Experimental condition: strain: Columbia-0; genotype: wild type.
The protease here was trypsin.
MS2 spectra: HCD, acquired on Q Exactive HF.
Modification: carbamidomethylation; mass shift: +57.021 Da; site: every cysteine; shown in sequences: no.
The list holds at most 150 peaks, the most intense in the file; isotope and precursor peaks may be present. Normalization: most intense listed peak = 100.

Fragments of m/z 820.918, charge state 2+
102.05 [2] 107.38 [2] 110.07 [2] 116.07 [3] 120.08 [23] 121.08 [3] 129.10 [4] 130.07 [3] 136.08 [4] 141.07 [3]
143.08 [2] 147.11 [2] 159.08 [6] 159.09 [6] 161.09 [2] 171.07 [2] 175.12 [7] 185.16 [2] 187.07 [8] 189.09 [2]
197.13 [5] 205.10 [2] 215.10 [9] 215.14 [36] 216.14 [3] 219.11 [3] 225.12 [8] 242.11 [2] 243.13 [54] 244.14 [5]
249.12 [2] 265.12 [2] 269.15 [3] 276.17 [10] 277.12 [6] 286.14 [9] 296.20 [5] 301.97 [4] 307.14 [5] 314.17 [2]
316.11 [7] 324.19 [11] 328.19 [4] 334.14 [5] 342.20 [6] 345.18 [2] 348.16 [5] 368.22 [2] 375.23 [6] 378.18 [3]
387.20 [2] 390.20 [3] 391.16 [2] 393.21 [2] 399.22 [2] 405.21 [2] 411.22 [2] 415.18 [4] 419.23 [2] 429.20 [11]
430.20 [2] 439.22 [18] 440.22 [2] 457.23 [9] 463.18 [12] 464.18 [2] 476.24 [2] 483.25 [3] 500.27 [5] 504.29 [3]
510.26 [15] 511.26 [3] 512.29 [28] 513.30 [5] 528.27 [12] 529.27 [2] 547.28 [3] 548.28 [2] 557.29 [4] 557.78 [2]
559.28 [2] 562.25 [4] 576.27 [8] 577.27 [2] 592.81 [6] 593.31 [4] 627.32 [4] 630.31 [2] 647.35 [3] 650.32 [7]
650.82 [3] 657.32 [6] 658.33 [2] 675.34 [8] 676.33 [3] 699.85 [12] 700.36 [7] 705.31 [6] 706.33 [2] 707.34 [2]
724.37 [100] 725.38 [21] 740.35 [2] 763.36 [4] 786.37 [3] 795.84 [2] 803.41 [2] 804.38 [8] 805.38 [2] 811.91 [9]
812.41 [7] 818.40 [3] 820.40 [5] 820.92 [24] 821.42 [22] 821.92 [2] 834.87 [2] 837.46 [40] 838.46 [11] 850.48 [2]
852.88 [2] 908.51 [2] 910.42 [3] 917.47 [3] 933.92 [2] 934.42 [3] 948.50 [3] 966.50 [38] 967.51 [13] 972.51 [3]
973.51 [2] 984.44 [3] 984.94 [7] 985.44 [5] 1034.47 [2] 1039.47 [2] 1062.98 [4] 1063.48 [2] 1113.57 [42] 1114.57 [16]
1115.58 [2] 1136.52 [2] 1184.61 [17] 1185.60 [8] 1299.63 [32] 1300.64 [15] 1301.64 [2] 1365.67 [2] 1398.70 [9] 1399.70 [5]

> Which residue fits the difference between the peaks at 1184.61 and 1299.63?
The gap is 115.02, which matches aspartate (D), residue mass 115.03.

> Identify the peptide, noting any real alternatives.
- ELVDAFELPDHVTR (99%)

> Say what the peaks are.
{"102.05": "a1", "110.07": "immonium H", "120.08": "immonium F", "121.08": "immonium F M+1", "159.08": "DA-CO internal", "175.12": "y1", "187.07": "DA internal", "215.10": "VD internal", "215.14": "a2", "216.14": "a2 M+1", "219.11": "AF internal", "225.12": "b2-H2O", "243.13": "b2", "244.14": "b2 M+1", "249.12": "FE-CO internal", "276.17": "y2", "277.12": "FE internal", "286.14": "VDA internal", "324.19": "b3-H2O", "328.19": "LVD internal", "334.14": "DAF internal", "342.20": "b3", "348.16": "AFE internal", "375.23": "y3", "390.20": "FEL internal", "399.22": "LVDA internal", "419.23": "y7²⁺", "439.22": "b4-H2O", "440.22": "b4-H2O M+1", "457.23": "b4", "463.18": "DAFE internal", "464.18": "DAFE internal M+1", "500.27": "a5", "510.26": "b5-H2O", "511.26": "b5-H2O M+1", "512.29": "y4", "513.30": "y4 M+1", "528.27": "b5", "529.27": "b5 M+1", "557.29": "y9²⁺", "557.78": "y9²⁺ M+1", "592.81": "y10²⁺", "593.31": "y10²⁺ M+1", "627.32": "y5", "650.32": "y11²⁺", "650.82": "y11²⁺ M+1", "657.32": "b6-H2O", "658.33": "b6-H2O M+1", "675.34": "b6", "699.85": "y12²⁺", "700.36": "y12²⁺ M+1", "707.34": "y6-NH3", "724.37": "y6", "725.38": "y6 M+1", "786.37": "b7-H2O", "804.38": "b7", "805.38": "b7 M+1", "811.91": "precursor-H2O²⁺", "812.41": "precursor-H2O²⁺ M+1", "820.92": "precursor²⁺", "821.42": "precursor²⁺ M+1", "821.92": "precursor²⁺ M+2", "837.46": "y7", "838.46": "y7 M+1", "948.50": "y8-H2O", "966.50": "y8", "967.51": "y8 M+1", "1113.57": "y9", "1114.57": "y9 M+1", "1115.58": "y9 M+2", "1184.61": "y10", "1185.60": "y10 M+1", "1299.63": "y11", "1300.64": "y11 M+1", "1301.64": "y11 M+2", "1365.67": "b12", "1398.70": "y12", "1399.70": "y12 M+1"}

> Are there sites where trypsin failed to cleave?
No, none.

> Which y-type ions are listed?
y1, y2, y3, y4, y5, y6, y7, y8, y9, y10, y11 and y12.

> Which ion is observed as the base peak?
The peak at m/z 724.37 is the ion y6, which here means the last 6 residues (PDHVTR), charge 1+.

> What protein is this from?
Acyl-coenzyme A oxidase 2, peroxisomal (ACX2, O65201), residues 660 to 673.